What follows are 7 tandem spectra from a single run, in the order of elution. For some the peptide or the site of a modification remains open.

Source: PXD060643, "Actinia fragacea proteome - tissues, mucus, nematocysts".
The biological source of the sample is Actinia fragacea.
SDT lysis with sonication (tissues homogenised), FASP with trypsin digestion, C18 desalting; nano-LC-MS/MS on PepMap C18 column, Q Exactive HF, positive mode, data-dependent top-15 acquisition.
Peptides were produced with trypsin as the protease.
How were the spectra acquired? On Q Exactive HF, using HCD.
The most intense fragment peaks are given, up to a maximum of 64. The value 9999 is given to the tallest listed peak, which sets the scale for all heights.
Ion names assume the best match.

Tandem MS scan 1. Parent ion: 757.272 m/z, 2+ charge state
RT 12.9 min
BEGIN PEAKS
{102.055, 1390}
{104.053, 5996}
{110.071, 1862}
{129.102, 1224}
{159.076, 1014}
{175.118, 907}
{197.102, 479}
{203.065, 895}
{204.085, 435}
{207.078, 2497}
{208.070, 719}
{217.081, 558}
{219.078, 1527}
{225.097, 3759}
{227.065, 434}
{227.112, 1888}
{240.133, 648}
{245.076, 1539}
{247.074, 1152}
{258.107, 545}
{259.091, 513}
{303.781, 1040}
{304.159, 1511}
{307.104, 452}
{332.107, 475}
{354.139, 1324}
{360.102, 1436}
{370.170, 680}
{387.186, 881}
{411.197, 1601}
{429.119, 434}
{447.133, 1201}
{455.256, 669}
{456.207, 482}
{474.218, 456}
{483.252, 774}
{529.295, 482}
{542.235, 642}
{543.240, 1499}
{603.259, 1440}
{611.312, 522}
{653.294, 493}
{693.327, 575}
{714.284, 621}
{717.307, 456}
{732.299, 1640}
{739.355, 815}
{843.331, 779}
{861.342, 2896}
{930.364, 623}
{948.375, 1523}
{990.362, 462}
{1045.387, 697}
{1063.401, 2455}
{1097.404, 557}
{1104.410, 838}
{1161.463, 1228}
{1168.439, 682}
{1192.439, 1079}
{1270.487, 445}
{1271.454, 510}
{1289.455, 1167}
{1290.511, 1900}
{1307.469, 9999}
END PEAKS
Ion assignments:
207.08	y2 +MG
387.19	b3 +KEE
474.22	b4 +S
603.26	b5 +E
732.30	b6 +E
861.34	b7 +E
948.38	b8 +S
1063.40	b9 +D
1192.44	b10 +E
1307.47	b11 +D
240.13	b2-H2O
456.21	b4-H2O
714.28	b6-H2O
843.33	b7-H2O
930.36	b8-H2O
1045.39	b9-H2O
1289.46	b11-H2O
203.07	SD internal
217.08	ES internal
219.08	DM-CO internal
227.07	DE-H2O internal
245.08	DE internal
247.07	DM internal
259.09	EE internal
332.11	ESD internal
360.10	DED internal
447.13	SDED internal
102.06	imm(E)
104.05	imm(M)
Top candidate: KEESEEESDEDMG (99%)
PTMs: none
Chemical formula: C57H88N14O32S
Matched intensity: 58%
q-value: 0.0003
Observed mass: 1512.529 Da
Specificity: one end was not made by the enzyme

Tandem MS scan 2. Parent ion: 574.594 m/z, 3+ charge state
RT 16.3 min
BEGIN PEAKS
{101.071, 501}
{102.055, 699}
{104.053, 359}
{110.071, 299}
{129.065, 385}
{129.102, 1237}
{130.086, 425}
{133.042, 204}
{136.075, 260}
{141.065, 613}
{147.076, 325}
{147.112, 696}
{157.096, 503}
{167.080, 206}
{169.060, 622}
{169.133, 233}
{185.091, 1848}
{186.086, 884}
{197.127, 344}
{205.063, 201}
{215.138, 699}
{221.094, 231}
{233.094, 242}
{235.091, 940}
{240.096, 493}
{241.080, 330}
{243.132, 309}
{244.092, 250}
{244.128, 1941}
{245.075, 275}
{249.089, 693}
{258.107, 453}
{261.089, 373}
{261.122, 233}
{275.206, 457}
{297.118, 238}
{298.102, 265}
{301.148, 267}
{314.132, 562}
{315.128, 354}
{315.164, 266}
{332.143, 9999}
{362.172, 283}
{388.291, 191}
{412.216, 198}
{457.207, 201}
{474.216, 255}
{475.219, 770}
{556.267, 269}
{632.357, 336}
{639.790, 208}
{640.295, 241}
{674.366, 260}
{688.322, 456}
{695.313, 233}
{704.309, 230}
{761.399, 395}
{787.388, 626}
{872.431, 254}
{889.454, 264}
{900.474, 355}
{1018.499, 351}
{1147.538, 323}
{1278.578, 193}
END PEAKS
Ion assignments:
147.11	y1 +K
275.21	y2 +K
388.29	y3 +I
632.36	y5 +DE
761.40	y6 +E
889.45	y7 +Q
1018.50	y8 +E
1147.54	y9 +E
1278.58	y10 +M
639.79	y10++
186.09	b2 +AN
315.13	b3 +E
129.10	y1-H2O
130.09	y1-NH3
872.43	y7-NH3
695.31	y11-NH3++
169.06	b2-NH3
297.12	b3-H2O
298.10	b3-NH3
101.07	imm(Q)
102.06	imm(E)
104.05	imm(M)
640.30	y10++ isotope
Top candidate: ANEQMEEQEDEIKK isolated at M+1 (99%)
PTMs: none
Chemical formula: C69H113N19O30S
Matched intensity: 26%
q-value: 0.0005
Observed mass: 1720.760 Da (M+1 peak)

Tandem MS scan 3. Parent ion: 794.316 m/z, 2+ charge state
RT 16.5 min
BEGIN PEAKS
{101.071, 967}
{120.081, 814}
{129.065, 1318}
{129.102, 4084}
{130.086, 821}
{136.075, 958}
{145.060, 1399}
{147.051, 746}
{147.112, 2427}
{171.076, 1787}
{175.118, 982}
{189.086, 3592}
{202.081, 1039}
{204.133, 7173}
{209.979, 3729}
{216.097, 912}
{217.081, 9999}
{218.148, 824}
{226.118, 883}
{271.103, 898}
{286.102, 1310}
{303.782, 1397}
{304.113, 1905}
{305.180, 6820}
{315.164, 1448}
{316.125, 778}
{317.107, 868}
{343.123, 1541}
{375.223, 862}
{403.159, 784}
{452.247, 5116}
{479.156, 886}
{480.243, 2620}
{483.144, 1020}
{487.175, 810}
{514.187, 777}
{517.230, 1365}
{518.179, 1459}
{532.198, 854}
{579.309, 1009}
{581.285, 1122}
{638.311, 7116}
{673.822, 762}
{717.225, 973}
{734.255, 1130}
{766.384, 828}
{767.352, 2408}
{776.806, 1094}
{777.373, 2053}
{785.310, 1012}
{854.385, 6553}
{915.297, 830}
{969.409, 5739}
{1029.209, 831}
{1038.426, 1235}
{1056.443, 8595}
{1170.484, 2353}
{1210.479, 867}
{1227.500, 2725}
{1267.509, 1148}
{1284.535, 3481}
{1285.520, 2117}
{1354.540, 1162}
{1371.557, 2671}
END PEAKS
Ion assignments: no assignments
Top candidate: no confident match
Observed mass: 1586.617 Da

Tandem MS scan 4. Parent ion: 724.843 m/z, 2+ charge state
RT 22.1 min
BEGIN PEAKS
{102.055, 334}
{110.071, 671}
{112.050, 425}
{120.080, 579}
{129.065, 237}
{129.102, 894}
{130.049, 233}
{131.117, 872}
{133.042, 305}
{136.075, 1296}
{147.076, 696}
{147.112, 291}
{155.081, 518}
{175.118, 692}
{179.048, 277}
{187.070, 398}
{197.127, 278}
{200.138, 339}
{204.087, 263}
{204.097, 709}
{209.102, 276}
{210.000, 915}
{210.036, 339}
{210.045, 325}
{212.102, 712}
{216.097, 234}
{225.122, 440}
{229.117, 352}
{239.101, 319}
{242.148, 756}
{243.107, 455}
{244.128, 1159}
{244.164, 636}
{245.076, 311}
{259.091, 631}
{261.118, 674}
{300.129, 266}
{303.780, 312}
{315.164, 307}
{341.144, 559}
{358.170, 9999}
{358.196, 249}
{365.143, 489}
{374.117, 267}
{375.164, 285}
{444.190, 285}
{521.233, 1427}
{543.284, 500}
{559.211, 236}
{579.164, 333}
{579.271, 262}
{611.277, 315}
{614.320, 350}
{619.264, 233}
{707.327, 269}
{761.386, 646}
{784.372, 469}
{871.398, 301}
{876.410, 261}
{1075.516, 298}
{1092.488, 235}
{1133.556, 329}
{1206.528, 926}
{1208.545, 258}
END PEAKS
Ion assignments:
147.11	y1 +K
244.16	y2 +P
543.28	y5 +GNQ
614.32	y6 +A
761.39	y7 +F
876.41	y8 +D
1092.49	y10 +DT
1206.53	y11 +N
242.15	b2 +LQ
129.10	y1-H2O
225.12	b2-NH3
120.08	imm(F)
Top candidate: LQNDTDFAGNQPK isolated at M+1 (90%)
PTMs: none
Chemical formula: C61H94N18O23
Matched intensity: 16%
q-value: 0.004
Observed mass: 1447.671 Da (M+1 peak)

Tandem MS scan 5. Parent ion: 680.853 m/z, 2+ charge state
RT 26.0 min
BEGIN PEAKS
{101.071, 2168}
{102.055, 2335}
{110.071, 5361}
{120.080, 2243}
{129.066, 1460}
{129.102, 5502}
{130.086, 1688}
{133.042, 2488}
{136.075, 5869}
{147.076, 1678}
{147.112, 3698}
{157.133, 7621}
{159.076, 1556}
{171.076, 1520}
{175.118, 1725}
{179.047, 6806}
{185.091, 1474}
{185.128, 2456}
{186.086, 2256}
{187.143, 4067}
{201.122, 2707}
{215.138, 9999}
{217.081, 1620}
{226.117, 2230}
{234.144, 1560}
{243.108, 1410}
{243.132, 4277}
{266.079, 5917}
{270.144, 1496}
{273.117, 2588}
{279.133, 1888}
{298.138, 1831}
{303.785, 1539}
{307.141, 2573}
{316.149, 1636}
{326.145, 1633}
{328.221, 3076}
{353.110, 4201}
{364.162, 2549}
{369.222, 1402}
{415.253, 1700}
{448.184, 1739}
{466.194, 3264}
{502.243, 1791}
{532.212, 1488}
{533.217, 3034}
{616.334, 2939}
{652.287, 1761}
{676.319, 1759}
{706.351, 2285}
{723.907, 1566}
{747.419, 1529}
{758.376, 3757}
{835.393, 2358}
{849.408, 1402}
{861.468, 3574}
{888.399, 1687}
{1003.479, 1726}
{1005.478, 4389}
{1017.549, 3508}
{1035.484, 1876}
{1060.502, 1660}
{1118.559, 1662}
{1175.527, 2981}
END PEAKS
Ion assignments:
147.11	y1 +K
234.14	y2 +S
747.42	y7
861.47	y8 +N
1017.55	y10 +GV
159.08	b2 +AS
273.12	b3 +N
129.10	y1-H2O
130.09	y1-NH3
326.15	b4-H2O
102.06	imm(E)
Top candidate: ASNAGVNATEVISK (90%)
PTMs: none
Chemical formula: C56H97N17O22
Matched intensity: 17%
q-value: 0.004
Observed mass: 1359.691 Da
Specificity: one end was not made by the enzyme

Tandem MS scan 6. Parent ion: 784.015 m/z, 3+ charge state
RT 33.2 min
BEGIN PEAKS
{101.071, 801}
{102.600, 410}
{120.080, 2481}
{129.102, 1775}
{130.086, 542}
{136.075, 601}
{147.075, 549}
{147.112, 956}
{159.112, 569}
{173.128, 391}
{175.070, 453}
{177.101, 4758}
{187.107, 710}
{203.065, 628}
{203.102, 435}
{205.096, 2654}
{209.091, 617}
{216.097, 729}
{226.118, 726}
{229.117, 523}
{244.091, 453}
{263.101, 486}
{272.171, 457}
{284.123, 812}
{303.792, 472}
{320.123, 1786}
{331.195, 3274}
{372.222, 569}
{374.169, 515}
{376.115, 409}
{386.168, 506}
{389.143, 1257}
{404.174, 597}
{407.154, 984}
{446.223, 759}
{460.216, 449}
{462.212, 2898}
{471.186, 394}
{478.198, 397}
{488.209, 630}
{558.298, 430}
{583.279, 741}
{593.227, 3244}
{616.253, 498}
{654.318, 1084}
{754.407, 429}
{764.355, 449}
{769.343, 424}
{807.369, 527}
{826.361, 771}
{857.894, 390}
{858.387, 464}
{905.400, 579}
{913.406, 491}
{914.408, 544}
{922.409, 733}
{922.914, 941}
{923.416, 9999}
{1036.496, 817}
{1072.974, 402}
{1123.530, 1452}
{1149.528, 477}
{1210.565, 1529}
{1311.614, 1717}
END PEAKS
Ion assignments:
147.11	y1 +K
331.20	y3 +PS
446.22	y4 +D
583.28	y5 +H
654.32	y6 +A
769.34	y7 +D
826.36	y8 +G
923.42	y9 +P
462.21	y9++
1036.50	y10 +L
1123.53	y11 +S
1210.57	y12 +S
1311.61	y13 +T
807.37	y16++ +SSQ
857.89	y17++ +T
922.41	y18++ +E
1072.97	y21++ +DSV
205.10	b2 +GF
320.12	b3 +D
407.15	b4 +S
129.10	y1-H2O
130.09	y1-NH3
905.40	y9-H2O
913.41	y18-H2O++
389.14	b4-H2O
488.21	b5-H2O
177.10	a2
147.08	SS-CO internal
159.11	SV-CO internal
175.07	SS internal
187.11	SV internal
203.07	DS internal
216.10	SQ internal
229.12	VE internal
244.09	GDA internal
263.10	FD internal
404.17	TSSQ internal
593.23	PGDAHD internal
101.07	imm(Q)
120.08	imm(F)
922.91	y18++ isotope
Top candidate: GFDSVETSSQTSSLPGDAHDPSK isolated at M+1 (80%); else GFDSVETSSQ(deam)TSSLPGDAHDPSK (10%)
The extra dalton could be deamidation or an isotope peak.
Observed mass: 2349.023 Da (M+1 peak)

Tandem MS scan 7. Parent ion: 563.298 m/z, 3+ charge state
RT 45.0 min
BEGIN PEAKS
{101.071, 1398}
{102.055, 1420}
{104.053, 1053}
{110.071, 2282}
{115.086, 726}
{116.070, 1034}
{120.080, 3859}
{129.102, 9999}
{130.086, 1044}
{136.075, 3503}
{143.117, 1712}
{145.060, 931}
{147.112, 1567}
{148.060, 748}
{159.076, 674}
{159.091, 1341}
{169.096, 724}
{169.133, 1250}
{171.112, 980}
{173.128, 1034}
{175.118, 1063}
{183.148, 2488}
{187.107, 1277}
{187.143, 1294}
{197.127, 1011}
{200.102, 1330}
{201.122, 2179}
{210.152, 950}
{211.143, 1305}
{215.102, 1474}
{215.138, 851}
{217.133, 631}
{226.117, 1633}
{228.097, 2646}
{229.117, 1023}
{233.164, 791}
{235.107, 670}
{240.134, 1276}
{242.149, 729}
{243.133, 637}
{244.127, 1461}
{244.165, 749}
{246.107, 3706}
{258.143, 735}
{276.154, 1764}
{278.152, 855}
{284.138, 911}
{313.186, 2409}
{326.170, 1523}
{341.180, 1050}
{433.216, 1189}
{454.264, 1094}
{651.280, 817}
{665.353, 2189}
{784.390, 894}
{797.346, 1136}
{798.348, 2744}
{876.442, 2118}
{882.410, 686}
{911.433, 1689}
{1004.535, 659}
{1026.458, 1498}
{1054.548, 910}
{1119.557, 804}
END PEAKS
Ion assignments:
148.06	y1 +E
276.15	y2 +K
876.44	y7
1004.54	y8 +K
1119.56	y9 +D
665.35	y11++ +PL
145.06	b2 +SG
246.11	b3 +T
258.14	y2-H2O
228.10	b3-H2O
341.18	b4-H2O
326.17	PLD internal
454.26	PLDK internal
102.06	imm(E)
120.08	imm(F)
Top candidate: SGTLPLDKPFNIEKE (99%)
PTMs: none
Chemical formula: C76H122N18O25
Matched intensity: 26%
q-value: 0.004
Observed mass: 1686.872 Da
Specificity: one end was not made by the enzyme